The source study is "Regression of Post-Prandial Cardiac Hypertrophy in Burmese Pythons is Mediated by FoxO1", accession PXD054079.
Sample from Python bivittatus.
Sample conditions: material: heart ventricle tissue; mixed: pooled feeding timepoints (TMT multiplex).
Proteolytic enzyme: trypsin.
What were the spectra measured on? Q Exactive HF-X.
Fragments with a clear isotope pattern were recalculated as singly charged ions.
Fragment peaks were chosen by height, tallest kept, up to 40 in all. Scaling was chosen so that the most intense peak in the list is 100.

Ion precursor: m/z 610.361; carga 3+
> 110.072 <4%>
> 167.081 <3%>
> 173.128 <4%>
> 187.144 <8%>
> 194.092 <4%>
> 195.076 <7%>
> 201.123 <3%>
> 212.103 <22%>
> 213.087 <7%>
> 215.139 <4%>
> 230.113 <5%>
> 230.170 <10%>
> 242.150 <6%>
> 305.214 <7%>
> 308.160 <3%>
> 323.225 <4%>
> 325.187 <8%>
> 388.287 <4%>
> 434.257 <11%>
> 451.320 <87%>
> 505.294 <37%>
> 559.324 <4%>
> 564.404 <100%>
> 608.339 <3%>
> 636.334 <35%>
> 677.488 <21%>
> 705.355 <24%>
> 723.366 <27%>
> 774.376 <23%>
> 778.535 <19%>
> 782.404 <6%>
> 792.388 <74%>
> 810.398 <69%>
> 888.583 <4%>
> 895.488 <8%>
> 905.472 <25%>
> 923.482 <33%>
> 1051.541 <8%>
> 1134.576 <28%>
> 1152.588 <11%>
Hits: {"(tmtpro)-EAMSSLQTLLK(tmtpro)": "confident"}
Elemental formula: C68[13C]14H143N15[15N]4O24S
Calculated mass: 1828.0625 Da
Share of listed intensity explained: 90%
Backbone bonds with an ion: 10 of 10
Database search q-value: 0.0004
Measured neutral mass: 1828.061 Da
Stretches of unproven order: none
Assignments:
y2: 564.404
y1: 451.320
b5-H2O: 792.388
b5: 810.398
b2: 505.294
b3: 636.334
b6: 923.482
b8-H2O: 1134.576
b4: 723.366
b6-H2O: 905.472
b4-H2O: 705.355
int. QT-H2O: 212.103
y3: 677.488
y4: 778.535
b8: 1152.588
b1: 434.257
a6: 895.488
b7: 1051.541
int. TL-CO: 187.144
cleaved tag: 305.214
int. LQ: 242.150
a5: 782.404
int. QT: 230.113
int. SL-CO: 173.128
y5-H2O: 888.583
int. TL: 215.139
int. SL: 201.123
a3: 608.339